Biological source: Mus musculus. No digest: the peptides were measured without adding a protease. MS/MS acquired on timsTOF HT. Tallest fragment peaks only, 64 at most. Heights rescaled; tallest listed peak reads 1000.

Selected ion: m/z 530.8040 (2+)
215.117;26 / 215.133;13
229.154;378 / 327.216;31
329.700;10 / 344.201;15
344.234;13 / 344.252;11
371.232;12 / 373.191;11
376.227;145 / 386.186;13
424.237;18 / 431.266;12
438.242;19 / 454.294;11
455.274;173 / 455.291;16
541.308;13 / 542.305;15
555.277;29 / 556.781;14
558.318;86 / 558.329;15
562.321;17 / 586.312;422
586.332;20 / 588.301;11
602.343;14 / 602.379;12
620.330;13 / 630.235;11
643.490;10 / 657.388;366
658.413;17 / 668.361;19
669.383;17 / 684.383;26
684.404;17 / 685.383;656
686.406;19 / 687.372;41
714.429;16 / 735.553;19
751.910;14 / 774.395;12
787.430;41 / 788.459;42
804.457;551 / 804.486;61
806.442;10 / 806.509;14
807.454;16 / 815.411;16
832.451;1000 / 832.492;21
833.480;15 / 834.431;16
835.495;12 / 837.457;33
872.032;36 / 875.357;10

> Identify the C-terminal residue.
Leucine or isoleucine [L/I].

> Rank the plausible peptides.
* RGLQMVFPL	99%

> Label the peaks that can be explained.
- y2, 229.154
- b3, 327.216
- internal LQM, 373.191
- y3, 376.227
- b4-NH3, 438.242
- b4, 455.274
- a5, 558.318
- b5, 586.312
- a6, 657.388
- b6-NH3, 668.361
- b6, 685.383
- a7, 804.457
- b7-NH3, 815.411
- b7, 832.451

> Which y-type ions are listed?
y2 and y3.

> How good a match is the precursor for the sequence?
Against the calculated m/z of 530.8022, the error is +3.3 ppm.

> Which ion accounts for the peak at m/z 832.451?
m/z 832.451 represents b7, namely the first 7 residues (RGLQMVF), charge 1+.